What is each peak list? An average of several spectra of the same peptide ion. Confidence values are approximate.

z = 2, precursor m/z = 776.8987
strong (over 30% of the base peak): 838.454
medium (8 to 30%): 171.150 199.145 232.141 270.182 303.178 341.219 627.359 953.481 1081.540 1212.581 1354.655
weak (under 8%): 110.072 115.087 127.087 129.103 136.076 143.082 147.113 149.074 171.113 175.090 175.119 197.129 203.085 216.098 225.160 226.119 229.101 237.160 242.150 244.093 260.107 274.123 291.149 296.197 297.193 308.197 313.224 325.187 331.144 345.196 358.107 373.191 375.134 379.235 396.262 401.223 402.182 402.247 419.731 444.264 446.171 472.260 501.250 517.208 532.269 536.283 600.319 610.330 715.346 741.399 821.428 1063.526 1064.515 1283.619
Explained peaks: 115.087: int(AA-CO); 143.082: int(AA); 171.113: int(VA); 171.150: a2; 175.090: int(AM-CO); 175.119: y1; 199.145: b2; 203.085: int(AM); 216.098: int(QD-CO); 226.119: int(PQ); 232.141: y2; 242.150: int(VAA); 244.093: int(QD); 260.107: int(MQ); 270.182: b3; 274.123: int(AAM); 303.178: y3; 313.224: a4; 325.187: int(PQV); 331.144: int(AMQ); 341.219: b4; 373.191: int(VAAM); 375.134: int(MQD); 402.182: int(AAMQ); 402.247: y4; 419.731: y8²⁺; 444.264: a5; 446.171: int(AMQD); 472.260: b5; 532.269: y10-H2O²⁺; 536.283: int(PNPQV); 600.319: b6; 610.330: y6-NH3; 627.359: y6; 715.346: b7; 741.399: y7; 821.428: y8-NH3; 838.454: y8; 953.481: y9; 1063.526: y10-H2O; 1064.515: y10-NH3; 1081.540: y10; 1212.581: y11; 1283.619: y12; 1354.655: y13
ID: VVAAMQDPNPQVAGR (confidence 99%)
Molecular formula: C65H109N21O21S; Calculated mass: 1551.7828 Da; Order taken from the database: P10-Q11

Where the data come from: The sample was taken from Escherichia coli. The fragmentation method was HCD.